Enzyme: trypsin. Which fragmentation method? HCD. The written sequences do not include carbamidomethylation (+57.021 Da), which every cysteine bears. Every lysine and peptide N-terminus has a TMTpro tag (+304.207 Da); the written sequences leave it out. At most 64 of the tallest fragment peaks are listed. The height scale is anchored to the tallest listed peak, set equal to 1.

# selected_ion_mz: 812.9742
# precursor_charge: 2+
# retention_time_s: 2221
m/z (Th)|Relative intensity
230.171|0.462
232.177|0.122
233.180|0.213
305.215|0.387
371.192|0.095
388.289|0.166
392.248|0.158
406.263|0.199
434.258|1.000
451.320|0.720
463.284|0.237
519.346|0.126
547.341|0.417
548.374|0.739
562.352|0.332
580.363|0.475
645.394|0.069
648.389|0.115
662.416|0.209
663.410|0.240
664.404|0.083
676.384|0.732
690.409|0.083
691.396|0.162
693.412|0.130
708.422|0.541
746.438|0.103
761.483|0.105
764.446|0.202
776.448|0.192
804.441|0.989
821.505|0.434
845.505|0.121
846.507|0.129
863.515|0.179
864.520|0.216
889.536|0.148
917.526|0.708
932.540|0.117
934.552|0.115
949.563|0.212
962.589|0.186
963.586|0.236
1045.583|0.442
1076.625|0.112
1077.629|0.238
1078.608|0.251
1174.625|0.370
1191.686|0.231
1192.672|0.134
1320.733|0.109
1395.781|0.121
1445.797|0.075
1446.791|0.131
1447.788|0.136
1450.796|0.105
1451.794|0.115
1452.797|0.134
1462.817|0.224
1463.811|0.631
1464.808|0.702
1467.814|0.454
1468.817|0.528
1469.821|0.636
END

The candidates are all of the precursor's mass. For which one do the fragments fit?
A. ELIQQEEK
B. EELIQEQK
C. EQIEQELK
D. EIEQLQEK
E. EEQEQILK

D, namely EIEQLQEK. Matches among the b and y ions: 8 for A, 8 for B, 6 for C, 14 for D and 4 for E.

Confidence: firm
Fragment assignments:
- cleaved tag, 305.215
- int. IEQ, 371.192
- a1, 406.263
- b1, 434.258
- y1, 451.320
- a2, 519.346
- b2, 547.341
- y2-H2O, 562.352
- y2, 580.363
- a3, 648.389
- b3, 676.384
- y3-H2O, 690.409
- y3-NH3, 691.396
- y3, 708.422
- a4, 776.448
- b4, 804.441
- y4, 821.505
- a5, 889.536
- b5, 917.526
- y5-NH3, 932.540
- y5, 949.563
- b6, 1045.583
- y6, 1078.608
- b7, 1174.625
- y7, 1191.686
Another precursor seems to contribute: SAVTTVVNPK (2+, m/z 812.50): b2 463.284, y2 548.374, y3 662.416, y4 761.483, b5 764.446, b6 863.515, b7 962.589, b8 1076.625